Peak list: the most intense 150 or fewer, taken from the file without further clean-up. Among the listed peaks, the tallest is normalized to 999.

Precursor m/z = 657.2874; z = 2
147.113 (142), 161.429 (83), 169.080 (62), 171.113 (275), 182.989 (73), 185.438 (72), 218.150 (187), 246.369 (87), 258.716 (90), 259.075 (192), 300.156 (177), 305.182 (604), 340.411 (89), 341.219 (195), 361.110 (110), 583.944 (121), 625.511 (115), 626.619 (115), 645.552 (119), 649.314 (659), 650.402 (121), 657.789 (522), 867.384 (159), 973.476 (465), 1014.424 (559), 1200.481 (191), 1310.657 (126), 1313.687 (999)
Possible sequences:
1. LGEM[Oxidation]W[Dioxidation]SEQSAK: strong
PTMs: oxidation on M4 and dioxidation on W5
Formula: C54H84N14O22S
Mass error: -0.2 ppm
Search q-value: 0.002
Species: Mus musculus
Neutral mass: 1312.560 Da
Peaks accounted for: 147.113 y1, 171.113 b2, 218.150 y2, 300.156 b3, 305.182 y3, 649.314 y6, 867.384 y7, 1014.424 y8, 1200.481 y10

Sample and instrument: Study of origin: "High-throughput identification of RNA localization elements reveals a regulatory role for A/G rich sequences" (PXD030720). The analysed material came from Mus musculus. Enzymatic digestion was performed using trypsin. The experiment used Q Exactive HF as its mass spectrometer. Note that fragments of known charge are reported as if singly charged.